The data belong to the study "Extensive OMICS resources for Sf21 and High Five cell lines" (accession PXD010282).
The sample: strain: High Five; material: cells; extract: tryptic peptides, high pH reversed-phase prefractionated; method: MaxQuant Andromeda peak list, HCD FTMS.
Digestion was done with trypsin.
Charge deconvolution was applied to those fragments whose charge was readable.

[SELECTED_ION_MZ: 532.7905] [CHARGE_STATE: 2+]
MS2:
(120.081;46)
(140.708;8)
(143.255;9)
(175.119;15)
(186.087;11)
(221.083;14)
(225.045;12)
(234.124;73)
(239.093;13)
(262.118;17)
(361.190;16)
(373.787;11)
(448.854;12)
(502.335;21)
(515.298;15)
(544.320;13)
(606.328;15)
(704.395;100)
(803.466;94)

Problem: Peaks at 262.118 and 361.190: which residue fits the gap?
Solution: The gap is 99.072, which matches valine (V), residue mass 99.068.

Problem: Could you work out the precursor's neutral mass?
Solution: Applying (m/z − 1.00728) × 2 yields 1063.566 Da.

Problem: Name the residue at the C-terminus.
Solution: Arginine [R].

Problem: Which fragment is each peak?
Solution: 175.119 [y1 +R]; 502.335 [y4 +ILT]; 704.395 [y6 +SD]; 803.466 [y7 +V]; 262.118 [b2 +NF]; 361.190 [b3 +V]; 234.124 [a2]; 120.081 [Imm-F]

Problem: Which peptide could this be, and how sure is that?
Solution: {"NFVSDILTR": "98%"}

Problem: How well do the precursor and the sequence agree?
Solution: By calculation the m/z is 532.7904, which means an error of +0.2 ppm.

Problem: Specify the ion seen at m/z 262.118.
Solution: m/z 262.118 is identified as b2, representing the first 2 residues (NF), charge 1+.